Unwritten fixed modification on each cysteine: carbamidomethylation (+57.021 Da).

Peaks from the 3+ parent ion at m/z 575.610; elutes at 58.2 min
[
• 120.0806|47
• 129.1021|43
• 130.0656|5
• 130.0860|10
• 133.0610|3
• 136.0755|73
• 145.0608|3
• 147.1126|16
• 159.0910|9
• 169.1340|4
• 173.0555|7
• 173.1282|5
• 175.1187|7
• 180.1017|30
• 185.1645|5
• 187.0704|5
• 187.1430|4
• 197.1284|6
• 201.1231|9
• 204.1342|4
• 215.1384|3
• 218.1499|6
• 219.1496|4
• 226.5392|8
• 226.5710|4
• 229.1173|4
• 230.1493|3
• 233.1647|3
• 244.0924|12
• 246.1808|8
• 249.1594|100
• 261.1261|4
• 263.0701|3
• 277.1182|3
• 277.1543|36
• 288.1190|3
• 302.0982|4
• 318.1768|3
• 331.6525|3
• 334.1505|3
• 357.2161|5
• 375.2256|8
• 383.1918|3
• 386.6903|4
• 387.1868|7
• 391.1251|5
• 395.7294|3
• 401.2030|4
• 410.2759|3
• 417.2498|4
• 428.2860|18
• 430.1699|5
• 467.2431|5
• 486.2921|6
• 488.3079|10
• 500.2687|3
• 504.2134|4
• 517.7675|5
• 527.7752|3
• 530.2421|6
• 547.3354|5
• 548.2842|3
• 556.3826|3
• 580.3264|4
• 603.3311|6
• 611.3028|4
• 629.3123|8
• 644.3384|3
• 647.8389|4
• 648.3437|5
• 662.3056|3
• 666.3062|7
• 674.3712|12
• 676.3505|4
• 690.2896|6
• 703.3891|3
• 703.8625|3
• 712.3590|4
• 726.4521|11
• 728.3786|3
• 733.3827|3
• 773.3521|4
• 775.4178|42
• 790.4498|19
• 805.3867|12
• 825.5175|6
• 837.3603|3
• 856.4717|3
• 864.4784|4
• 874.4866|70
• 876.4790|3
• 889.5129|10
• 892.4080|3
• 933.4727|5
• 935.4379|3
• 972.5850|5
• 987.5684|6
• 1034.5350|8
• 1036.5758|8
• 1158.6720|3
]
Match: DGEEFLTKEQMLER
Confidence: very likely, 90%
Molecular formula: C73H117N19O27S
Calculated mass: 1723.8087 Da
Share of listed intensity explained: 14%
Species: Fervidobacterium pennivorans
Neutral mass: 1723.808 Da
Cleavage: one end was not made by the enzyme
Peak identities: 120.0806 (Imm-F); 145.0608 (a2); 173.0555 (b2); 175.1187 (y1); 302.0982 (b3); 417.2498 (y3); 467.2431 (y7++); 517.7675 (y8++); 548.2842 (y4); 647.8389 (y10++); 648.3437 (y10++ isotope); 676.3505 (y5); 712.3590 (y11++); 805.3867 (y6); 933.4727 (y7); 1034.5350 (y8)

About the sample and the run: Source species: Fervidobacterium pennivorans DSM 9078. Conditions of this sample: strain: DSM 9078; genome: CP003260. The proteins underwent trypsin digestion. Spectra from Orbitrap Exploris 480.